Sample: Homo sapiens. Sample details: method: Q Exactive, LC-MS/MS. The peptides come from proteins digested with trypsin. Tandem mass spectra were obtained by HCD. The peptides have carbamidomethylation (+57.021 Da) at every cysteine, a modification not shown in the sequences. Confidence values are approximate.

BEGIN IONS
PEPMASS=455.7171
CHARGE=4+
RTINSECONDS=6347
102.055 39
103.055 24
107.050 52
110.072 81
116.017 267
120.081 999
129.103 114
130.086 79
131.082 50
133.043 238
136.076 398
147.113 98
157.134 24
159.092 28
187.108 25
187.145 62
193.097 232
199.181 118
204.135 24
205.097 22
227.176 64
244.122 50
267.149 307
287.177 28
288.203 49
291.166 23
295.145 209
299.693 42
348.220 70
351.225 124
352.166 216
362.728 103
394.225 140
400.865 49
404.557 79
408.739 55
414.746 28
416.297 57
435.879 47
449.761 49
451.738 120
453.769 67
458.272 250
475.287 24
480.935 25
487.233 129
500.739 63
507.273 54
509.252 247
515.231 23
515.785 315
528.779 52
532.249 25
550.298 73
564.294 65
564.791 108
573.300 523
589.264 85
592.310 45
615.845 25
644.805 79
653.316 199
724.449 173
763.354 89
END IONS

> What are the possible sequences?
1. FFGYCN[+0.9840]DVDRELRK 99%

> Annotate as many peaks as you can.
{"E immonium": 102.055, "F immonium": 120.081, "y1-H2O+": 129.103, "y1-NH3+": 130.086, "C(cam) immonium": 133.043, "Y immonium": 136.076, "y1+": 147.113, "internal FG": 205.097, "a2+": 267.149, "b2+": 295.145, "y5++": 351.225, "b3+": 352.166, "y6++": 408.739, "y3+": 416.297, "y10+++": 435.879, "y7-NH3++": 449.761, "y7++": 458.272, "a4+": 487.233, "y8-NH3++": 507.273, "b4+": 515.231, "y8++": 515.785, "y9-H2O++": 564.294, "y9-NH3++": 564.791, "y9++": 573.300, "y10-NH3++": 644.805, "y10++": 653.316, "y12++": 763.354}

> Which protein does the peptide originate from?
COX assembly mitochondrial protein 2 homolog (CMC2, Q9NRP2), residues 33 to 46.

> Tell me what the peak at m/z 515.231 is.
m/z 515.231 is b4+: the first 4 residues (FFGY), charge 1+.